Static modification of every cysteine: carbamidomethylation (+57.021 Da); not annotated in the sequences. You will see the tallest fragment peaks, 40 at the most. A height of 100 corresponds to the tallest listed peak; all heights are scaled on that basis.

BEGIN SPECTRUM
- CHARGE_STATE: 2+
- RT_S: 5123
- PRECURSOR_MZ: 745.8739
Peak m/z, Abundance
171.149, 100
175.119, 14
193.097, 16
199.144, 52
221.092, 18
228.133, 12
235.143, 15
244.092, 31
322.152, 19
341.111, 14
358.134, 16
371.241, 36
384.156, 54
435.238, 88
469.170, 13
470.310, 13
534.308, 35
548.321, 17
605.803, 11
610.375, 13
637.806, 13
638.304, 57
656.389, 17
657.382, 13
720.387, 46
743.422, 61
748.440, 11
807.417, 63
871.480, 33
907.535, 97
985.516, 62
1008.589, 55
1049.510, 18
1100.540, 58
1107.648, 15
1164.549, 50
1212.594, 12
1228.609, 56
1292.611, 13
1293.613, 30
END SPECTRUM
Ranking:
1. VVQDNQSWVLM[Oxidation]R	0.99
Mods: oxidation on M11 | Calculated mass: 1489.7347 Da | Mass error: -1.0 ppm | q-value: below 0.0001 | From protein: Aminoglycoside phosphotransferase domain-containing protein (B9G79_17525, A0A1Z3NCQ3) | Residues: 38-49 | Organism: Bdellovibrio bacteriovorus
Peak identities: 171.149 is a2, 435.238 is y3, 807.417 is y6, 985.516 is y8-CH4SO, 743.422 is y6-CH4SO, 1228.609 is y10-CH4SO, 199.144 is b2, 1164.549 is y9, 720.387 is y5, 371.241 is y3-CH4SO, 534.308 is y4, 871.480 is y7-CH4SO, 244.092 is internal QD, 322.152 is y2, 1049.510 is y8, 656.389 is y5-CH4SO, 358.134 is internal QDN, 175.119 is y1, 1292.611 is y10, 470.310 is y4-CH4SO, 637.806 is y10-H2O^2+, 228.133 is internal VQ
Likely co-fragmented peptide: GYYVTPSIHLVNK/2 at m/z 745.90, with 221.092 is b2, 384.156 is b3, 907.535 is y8, 1008.589 is y9, 1107.648 is y10

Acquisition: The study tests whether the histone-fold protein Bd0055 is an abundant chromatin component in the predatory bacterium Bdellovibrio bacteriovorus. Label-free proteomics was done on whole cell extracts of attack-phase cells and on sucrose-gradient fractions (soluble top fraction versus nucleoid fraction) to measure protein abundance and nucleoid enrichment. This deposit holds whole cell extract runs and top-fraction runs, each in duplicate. Recorded for this sample: organism: Bdellovibrio bacteriovorus; material: cells; extract: whole cell extract; method: Q Exactive, HCD, 120 min gradient. The proteins were cleaved with trypsin. Frag. method: HCD.